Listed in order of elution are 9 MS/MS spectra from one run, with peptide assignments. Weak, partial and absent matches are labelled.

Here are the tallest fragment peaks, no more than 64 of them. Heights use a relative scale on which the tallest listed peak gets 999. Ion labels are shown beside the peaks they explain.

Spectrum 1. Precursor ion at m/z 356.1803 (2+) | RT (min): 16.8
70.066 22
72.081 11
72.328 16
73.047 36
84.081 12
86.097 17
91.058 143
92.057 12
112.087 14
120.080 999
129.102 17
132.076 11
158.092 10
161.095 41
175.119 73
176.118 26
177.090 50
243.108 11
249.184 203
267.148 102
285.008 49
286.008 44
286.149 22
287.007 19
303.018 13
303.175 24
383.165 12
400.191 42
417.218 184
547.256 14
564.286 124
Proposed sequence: no peptide assigned

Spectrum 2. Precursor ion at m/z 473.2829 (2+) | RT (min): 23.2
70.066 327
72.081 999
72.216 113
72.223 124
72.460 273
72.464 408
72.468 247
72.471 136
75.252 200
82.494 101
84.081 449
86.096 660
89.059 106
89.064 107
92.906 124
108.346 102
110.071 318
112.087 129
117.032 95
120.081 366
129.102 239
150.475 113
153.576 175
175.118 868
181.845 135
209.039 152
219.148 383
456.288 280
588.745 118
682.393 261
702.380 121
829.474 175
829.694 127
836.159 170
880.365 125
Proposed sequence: unidentified

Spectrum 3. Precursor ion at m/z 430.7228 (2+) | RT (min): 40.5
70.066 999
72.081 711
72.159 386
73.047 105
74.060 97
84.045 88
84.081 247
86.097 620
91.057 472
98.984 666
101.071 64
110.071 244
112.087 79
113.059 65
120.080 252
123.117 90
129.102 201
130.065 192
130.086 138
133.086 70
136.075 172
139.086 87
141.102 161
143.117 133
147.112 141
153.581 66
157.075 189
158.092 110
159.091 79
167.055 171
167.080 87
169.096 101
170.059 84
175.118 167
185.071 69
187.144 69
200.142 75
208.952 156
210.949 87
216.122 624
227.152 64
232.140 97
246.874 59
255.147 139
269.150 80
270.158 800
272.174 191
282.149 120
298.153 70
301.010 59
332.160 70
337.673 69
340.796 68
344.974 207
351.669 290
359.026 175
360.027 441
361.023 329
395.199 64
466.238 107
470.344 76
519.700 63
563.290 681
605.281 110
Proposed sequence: unassigned

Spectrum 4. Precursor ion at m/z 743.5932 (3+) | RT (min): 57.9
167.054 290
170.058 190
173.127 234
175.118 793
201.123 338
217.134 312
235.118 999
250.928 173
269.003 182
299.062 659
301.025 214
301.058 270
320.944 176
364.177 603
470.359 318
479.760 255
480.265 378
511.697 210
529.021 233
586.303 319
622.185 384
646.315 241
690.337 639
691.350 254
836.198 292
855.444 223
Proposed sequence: not identified

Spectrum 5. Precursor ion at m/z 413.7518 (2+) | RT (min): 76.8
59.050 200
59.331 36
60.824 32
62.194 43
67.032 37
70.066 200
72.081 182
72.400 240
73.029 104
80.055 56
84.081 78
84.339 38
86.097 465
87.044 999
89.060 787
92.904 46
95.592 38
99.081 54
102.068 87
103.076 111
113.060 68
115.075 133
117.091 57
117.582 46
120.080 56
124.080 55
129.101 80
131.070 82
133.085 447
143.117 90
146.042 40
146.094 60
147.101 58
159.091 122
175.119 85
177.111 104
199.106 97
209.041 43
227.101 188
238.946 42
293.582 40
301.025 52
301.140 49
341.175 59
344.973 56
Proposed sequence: none found

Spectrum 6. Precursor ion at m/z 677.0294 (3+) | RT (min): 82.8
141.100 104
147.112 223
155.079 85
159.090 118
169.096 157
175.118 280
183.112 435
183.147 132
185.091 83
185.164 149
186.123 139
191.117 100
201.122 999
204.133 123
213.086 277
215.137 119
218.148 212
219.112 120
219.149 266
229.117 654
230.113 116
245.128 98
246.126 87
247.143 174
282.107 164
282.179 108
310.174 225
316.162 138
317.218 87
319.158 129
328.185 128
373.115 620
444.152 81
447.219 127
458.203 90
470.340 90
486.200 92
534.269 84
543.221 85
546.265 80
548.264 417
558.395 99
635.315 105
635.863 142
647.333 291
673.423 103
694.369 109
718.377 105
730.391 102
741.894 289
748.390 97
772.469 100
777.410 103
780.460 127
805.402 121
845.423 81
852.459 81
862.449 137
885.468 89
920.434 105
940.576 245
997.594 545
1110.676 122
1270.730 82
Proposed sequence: unidentified

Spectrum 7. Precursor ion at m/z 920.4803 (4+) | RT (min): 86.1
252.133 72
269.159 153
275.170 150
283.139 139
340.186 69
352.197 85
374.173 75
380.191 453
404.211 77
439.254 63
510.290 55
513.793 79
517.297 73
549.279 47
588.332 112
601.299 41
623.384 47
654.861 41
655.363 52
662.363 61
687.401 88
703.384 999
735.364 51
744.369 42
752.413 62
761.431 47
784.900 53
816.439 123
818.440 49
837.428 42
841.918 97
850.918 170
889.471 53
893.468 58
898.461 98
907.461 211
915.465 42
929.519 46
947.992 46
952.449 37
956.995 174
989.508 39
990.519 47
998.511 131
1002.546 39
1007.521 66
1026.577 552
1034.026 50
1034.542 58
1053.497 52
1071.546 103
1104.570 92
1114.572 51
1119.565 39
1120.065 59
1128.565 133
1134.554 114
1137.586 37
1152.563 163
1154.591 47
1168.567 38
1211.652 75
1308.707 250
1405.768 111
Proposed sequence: unknown

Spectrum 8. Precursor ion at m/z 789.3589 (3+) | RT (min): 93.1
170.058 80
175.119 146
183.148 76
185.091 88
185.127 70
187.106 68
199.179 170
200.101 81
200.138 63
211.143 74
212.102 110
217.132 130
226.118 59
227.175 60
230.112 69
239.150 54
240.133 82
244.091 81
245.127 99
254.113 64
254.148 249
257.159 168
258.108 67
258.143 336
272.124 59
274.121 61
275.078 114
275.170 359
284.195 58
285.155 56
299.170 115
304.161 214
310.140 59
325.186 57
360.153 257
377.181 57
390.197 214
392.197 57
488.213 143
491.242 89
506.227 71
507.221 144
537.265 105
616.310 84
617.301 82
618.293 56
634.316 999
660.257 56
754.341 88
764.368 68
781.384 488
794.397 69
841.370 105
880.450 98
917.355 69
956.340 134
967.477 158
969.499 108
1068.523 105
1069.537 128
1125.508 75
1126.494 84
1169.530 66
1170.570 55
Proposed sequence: unidentified

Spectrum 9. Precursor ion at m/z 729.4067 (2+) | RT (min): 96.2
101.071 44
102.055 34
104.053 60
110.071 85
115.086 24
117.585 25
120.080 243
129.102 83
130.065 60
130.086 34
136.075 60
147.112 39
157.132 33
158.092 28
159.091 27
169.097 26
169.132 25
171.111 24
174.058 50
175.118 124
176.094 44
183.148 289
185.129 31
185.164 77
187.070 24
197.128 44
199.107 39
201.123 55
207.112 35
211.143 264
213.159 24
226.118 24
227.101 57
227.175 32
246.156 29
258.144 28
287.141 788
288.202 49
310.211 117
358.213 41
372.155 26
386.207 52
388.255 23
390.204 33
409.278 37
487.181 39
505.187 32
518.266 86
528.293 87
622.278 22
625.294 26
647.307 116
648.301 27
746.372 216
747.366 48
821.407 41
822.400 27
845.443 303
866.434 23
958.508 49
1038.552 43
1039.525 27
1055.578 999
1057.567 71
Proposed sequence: unknown

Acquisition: The sample was obtained from Nitrospira moscoviensis. Sample conditions: run type: fraction series; strain: M-1; genome: NZ_CP011801.1; material: cells; medium: NOB mineral salts medium with nitrite; setting: membrane bioreactor, steady state; extract: soluble protein fraction, high pH reversed-phase fractionated; fraction: high pH fraction 6. The protein sample was treated with trypsin for digestion. Data acquired on Q Exactive.